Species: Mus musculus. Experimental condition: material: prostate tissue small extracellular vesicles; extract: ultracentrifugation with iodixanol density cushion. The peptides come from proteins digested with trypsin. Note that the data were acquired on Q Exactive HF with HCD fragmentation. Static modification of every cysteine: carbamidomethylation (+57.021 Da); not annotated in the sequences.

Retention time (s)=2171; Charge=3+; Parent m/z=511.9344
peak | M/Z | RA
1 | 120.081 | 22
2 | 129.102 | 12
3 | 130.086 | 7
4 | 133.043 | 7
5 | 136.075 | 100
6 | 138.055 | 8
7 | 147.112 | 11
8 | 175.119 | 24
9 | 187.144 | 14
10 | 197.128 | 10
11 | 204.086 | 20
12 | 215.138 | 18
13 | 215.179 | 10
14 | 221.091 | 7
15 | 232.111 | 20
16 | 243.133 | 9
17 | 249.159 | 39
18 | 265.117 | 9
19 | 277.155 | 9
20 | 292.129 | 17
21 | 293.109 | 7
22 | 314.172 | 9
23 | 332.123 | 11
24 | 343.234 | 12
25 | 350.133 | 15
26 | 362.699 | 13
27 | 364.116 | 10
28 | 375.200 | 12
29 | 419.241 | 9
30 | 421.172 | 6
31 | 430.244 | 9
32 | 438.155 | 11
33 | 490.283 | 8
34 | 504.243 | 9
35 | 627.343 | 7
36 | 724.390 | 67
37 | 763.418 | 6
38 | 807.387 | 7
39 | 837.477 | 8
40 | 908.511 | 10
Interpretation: IYEGYALPHAIMR (prob. 0.99)
Chemical formula: C71H108N18O18S
Precursor mass error: +0.3 ppm
Share of listed intensity explained: 58%
Measured neutral mass: 1532.781 Da
Peptide ends: one end was not made by the enzyme
Fragment ions: 175.119 [y1], 419.241 [y3], 490.283 [y4], 627.343 [y5], 314.172 [y5++], 724.390 [y6], 362.699 [y6++], 837.477 [y7], 908.511 [y8], 277.155 [b2], 249.159 [a2], 221.091 [GY internal], 292.129 [GYA internal], 332.123 [YEG-H2O internal], 350.133 [YEG internal], 421.172 [EGYA internal], 136.075 [imm. Y]